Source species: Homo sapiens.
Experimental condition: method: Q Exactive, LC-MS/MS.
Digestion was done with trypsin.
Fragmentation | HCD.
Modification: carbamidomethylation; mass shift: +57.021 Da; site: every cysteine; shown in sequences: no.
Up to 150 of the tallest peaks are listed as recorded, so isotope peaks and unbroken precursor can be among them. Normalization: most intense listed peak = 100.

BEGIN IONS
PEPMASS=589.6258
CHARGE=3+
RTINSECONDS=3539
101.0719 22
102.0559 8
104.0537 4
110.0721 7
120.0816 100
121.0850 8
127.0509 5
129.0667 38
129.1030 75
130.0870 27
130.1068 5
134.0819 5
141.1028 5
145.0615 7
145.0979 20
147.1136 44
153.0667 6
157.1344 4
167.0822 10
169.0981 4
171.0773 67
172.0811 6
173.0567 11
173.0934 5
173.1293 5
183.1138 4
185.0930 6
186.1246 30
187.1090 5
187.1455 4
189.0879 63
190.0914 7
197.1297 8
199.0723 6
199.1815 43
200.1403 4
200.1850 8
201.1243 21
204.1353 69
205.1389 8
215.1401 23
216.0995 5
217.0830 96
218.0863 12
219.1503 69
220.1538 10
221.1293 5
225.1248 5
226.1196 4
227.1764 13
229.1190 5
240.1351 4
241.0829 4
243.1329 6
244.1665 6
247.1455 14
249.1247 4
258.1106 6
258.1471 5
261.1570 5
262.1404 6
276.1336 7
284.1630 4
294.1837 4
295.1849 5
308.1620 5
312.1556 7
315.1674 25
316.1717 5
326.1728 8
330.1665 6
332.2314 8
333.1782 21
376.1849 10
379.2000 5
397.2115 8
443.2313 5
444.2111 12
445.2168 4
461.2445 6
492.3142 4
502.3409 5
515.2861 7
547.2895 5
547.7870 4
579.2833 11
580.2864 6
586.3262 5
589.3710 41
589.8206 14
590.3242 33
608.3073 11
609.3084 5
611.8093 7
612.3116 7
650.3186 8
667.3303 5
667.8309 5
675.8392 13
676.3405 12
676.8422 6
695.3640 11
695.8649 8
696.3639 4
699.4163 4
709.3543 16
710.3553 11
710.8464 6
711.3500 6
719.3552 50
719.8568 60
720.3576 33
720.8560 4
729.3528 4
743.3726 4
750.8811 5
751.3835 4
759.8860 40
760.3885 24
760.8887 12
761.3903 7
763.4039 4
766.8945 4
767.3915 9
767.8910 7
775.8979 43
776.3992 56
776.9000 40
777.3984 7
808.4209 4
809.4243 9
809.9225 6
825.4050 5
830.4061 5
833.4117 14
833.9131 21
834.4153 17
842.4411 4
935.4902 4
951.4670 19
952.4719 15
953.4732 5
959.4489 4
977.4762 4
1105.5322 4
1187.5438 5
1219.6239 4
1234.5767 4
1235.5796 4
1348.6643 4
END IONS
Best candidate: TDLSQEREVTFQEGK
Confidence in the match: 0.99
Modified residues: none; Formula: C74H119N21O29; Calculated mass: 1765.8483 Da; Matched intensity: 58%; Bond coverage: 13 of 14; Species: Homo sapiens
Ion assignments: Imm-F (120.0816), b2 (217.0830), y1-H2O (129.1030), y2 (204.1353), a2 (189.0879), y12 2+ iso1 (719.8568), y13 2+ iso1 (776.3992), y12 2+ (719.3552), y1 (147.1136), y13 2+ (775.8979), y13 2+ iso2 (776.9000), y12 2+ iso2 (720.3576), y2-H2O (186.1246), y1-NH3 (130.0870), y3-H2O (315.1674), Imm-Q (101.0719), y14 2+ iso1 (833.9131), int(LS) (201.1243), y3 (333.1782), y14 2+ iso2 (834.4153), y6 (709.3543), y14 2+ (833.4117), y11 2+ (675.8392), y4-NH3 (444.2111), y11 2+ iso1 (676.3405), b2 iso1 (218.0863), y6 iso1 (710.3553), y5 (608.3073), y13-NH3 2+ (767.3915), Imm-E (102.0559), Imm-F iso1 (121.0850), y2 iso1 (205.1389), y10 2+ (611.8093), y13 2+ iso3 (777.3984), y10 2+ iso1 (612.3116), int(FQ) (276.1336), y13-NH3 2+ iso1 (767.8910), b3-H2O (312.1556), a2 iso1 (190.0914), b2-H2O (199.0723), int(QE) (258.1106), y11 2+ iso2 (676.8422), y12-NH3 2+ (710.8464), y12-NH3 2+ iso1 (711.3500), b3 (330.1665), y11-NH3 2+ (667.3303), y1-H2O iso1 (130.1068), int(LS-CO) (173.1293), int(DL) (229.1190), int(TF-CO) (221.1293), y5 iso1 (609.3084), y11-NH3 2+ iso1 (667.8309), b7 (830.4061), y4-H2O (443.2313), y3-H2O iso1 (316.1717), y2-NH3 (187.1090), y9 2+ (547.2895), int(SQ) (216.0995), y4-NH3 iso1 (445.2168), int(TF) (249.1247), y9 2+ iso1 (547.7870), y13-H2O 2+ (766.8945), b8 (959.4489), y12 2+ iso3 (720.8560), int(LS-H2O) (183.1138), y7 (808.4209)